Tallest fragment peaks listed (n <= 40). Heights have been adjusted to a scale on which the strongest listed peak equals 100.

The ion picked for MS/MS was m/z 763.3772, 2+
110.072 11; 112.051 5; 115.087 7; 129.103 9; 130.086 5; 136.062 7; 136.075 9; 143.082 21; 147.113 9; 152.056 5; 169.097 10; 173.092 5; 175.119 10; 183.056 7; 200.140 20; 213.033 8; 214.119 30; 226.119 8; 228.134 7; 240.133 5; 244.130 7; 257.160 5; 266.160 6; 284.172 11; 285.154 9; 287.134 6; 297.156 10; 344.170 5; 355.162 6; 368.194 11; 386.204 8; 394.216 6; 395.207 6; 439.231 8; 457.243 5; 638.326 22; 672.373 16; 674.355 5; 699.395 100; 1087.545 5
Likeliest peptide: AAAATANVW(diox)PEQHK
Estimated probability: 85%
Other contenders: none close
Formula: C66H100N20O22
Intensity explained: 46%
Measured neutral mass: 1524.740 Da
Residues the ladder does not order: N7-W9, P10-Q12
Peak assignments:
* 214.119 = b3
* 638.326 = y5
* 143.082 = b2
* 284.172 = y2
* 110.072 = imm. H
* 368.194 = b5-H2O
* 147.113 = y1
* 285.154 = b4
* 129.103 = y1-H2O
* 226.119 = int(AAT-H2O)
* 386.204 = b5
* 439.231 = b6-H2O
* 115.087 = a2
* 244.130 = int(AAT)
* 266.160 = y2-H2O
* 395.207 = y3-NH3
* 287.134 = int(TAN)
* 355.162 = int(PEQ)
* 257.160 = a4
* 457.243 = b6
* 130.086 = y1-NH3

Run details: Species listed for the study: Caenorhabditis elegans and Homo sapiens. The proteins underwent trypsin digestion. Measured on Q Exactive HF (HCD).